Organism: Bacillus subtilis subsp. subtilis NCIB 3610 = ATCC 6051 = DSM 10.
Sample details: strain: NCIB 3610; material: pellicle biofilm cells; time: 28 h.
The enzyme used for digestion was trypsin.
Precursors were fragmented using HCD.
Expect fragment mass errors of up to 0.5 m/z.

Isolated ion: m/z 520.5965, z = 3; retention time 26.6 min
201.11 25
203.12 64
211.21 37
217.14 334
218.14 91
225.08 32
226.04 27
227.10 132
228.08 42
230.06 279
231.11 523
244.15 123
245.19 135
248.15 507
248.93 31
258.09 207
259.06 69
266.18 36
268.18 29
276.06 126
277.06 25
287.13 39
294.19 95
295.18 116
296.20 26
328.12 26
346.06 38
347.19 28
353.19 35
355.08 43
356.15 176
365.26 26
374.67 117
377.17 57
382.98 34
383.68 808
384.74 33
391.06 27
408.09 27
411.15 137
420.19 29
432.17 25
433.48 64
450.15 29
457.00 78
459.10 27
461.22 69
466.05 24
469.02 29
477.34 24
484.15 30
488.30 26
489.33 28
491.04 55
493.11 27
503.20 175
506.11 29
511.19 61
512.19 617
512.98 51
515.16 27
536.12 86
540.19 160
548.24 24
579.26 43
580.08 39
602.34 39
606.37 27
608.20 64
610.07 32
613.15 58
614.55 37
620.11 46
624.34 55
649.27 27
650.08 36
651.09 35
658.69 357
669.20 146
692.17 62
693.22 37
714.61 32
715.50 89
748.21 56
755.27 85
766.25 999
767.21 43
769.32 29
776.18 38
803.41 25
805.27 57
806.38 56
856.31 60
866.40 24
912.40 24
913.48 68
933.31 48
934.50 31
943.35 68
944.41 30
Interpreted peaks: 217.14 is a2 | 227.10 is b2-18 | 245.19 is b2 | 258.09 is y2-18 | 276.06 is y2 | 377.17 is y3 | 506.11 is y4 | 536.12 is y9^2 | 658.69 is y12^2 | 755.27 is b7
Suggested sequence: MLSASHQISVETEK
Est. probability: 0.99
Mods: none | Elemental formula: C65H110N18O24S | Mass error: +1.0 ppm | Bonds covered: 6 of 13 | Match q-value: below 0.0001 | Source protein: Purine catabolism regulatory protein (pucR, O32138) | Organism: Bacillus subtilis